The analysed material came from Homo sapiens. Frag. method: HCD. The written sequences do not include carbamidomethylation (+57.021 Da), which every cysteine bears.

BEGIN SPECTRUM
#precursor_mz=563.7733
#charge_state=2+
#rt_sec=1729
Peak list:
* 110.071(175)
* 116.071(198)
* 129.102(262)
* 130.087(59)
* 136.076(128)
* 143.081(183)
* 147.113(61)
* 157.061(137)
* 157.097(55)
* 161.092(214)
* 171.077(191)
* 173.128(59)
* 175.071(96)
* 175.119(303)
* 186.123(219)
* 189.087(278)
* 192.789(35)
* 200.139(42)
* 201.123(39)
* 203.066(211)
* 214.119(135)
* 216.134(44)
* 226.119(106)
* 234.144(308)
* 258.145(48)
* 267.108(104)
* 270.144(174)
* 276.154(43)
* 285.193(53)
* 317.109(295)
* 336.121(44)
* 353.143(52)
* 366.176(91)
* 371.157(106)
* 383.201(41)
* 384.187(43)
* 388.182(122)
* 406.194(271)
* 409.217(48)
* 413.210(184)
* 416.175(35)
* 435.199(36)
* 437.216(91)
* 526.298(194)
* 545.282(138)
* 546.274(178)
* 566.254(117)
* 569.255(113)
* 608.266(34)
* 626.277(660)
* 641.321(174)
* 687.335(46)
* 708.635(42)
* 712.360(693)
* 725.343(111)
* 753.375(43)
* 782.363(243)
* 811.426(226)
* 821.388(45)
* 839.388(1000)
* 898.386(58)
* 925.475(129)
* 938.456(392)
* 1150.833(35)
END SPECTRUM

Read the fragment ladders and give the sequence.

A precursor at m/z 563.7733 with charge 2+ means a neutral mass of 1125.532 Da.

y ladder (C-terminus first), start = water + proton (19.018):
y1 147.113: +128.095 = K
y2 234.144: +87.031 = S
y4 406.194: +172.050 = maybe D + G; order not shown
y5 569.255: +163.061 = Y
y6 626.277: +57.022 = G
y7 725.343: +99.066 = V
y8 782.363: +57.020 = G
y9 839.388: +57.025 = G
y10 938.456: +99.068 = V
Subtracting the last y ion from MH+: 188.08 = maybe S + T; order not shown

The steps fix <gap 188.08>VGGVGY<gap 172.050>SK, where a mass stands for residues that they leave open.

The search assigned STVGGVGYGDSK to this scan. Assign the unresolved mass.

188.08 Da is ST, whose residues add up to 188.080.
172.050 Da is GD, whose residues add up to 172.048.
Total: 1125.530 Da calculated, 1125.532 Da from the precursor.

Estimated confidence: 99%
Explained peaks: 129.102 -> y1-H2O, 130.087 -> y1-NH3, 136.076 -> immonium Y, 147.113 -> y1, 157.097 -> internal VG, 161.092 -> a2, 171.077 -> b2-H2O, 173.128 -> internal TV-CO, 175.071 -> internal DS-CO, 189.087 -> b2, 201.123 -> internal TV, 203.066 -> internal DS, 214.119 -> internal VGG, 216.134 -> y2-H2O, 234.144 -> y2, 258.145 -> internal TVG, 270.144 -> b3-H2O, 336.121 -> internal YGD, 384.187 -> b5-H2O, 388.182 -> y4-H2O, 406.194 -> y4, 569.255 -> y5, 608.266 -> y6-H2O, 626.277 -> y6, 725.343 -> y7, 782.363 -> y8, 839.388 -> y9, 938.456 -> y10